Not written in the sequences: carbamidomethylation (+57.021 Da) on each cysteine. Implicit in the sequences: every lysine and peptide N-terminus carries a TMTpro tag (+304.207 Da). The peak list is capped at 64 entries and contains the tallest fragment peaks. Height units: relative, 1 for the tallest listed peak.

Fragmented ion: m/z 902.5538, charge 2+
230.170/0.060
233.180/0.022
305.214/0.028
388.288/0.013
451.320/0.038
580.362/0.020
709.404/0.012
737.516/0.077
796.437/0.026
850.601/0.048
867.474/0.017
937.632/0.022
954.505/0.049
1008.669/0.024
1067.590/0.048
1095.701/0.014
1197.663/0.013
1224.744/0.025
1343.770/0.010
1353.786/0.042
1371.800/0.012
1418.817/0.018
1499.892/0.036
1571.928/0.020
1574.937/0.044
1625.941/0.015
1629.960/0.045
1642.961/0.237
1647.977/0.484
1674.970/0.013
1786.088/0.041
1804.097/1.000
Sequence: KISASEEK, probability 99%
Monoisotopic mass: 1803.0923 Da; Explained intensity: 58%; Bond coverage: 7 of 7; Protein: Titin (TTN, A0A9F5I8Y1); Position in protein: 31829-31836; Precursor neutral mass: 1803.093 Da
Peak annotations:
230.170/0.060 (?)
233.180/0.022 (?)
305.214/0.028 (intact tag)
388.288/0.013 (?)
451.320/0.038 (y1)
580.362/0.020 (y2)
709.404/0.012 (y3)
737.516/0.077 (b1)
796.437/0.026 (y4)
850.601/0.048 (b2)
867.474/0.017 (y5)
937.632/0.022 (b3)
954.505/0.049 (y6)
1008.669/0.024 (b4)
1067.590/0.048 (y7)
1095.701/0.014 (b5)
1197.663/0.013 (?)
1224.744/0.025 (b6)
1343.770/0.010 (?)
1353.786/0.042 (b7)
1371.800/0.012 (?)
1418.817/0.018 (?)
1499.892/0.036 (?)
1571.928/0.020 (?)
1574.937/0.044 (?)
1625.941/0.015 (?)
1629.960/0.045 (?)
1642.961/0.237 (?)
1647.977/0.484 (?)
1674.970/0.013 (?)
1786.088/0.041 (?)
1804.097/1.000 (precursor)

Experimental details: The sample derives from Python bivittatus. The study asks how post-prandial cardiac hypertrophy in Burmese pythons regresses during fasting after a meal. Python ventricular tissue from several feeding timepoints (2 pythons per timepoint, 2 preparations per ventricle) was profiled by TMT-based proteomics alongside transcriptomics, and FoxO1 function was tested in cultured cardiomyocytes treated with post-fed python plasma. Recorded for this sample: material: heart ventricle tissue; mixed: pooled feeding timepoints (TMT multiplex). The digest was prepared with trypsin. Data were collected on Q Exactive HF-X. Where isotope peaks gave a fragment's charge, it was converted to its singly charged m/z.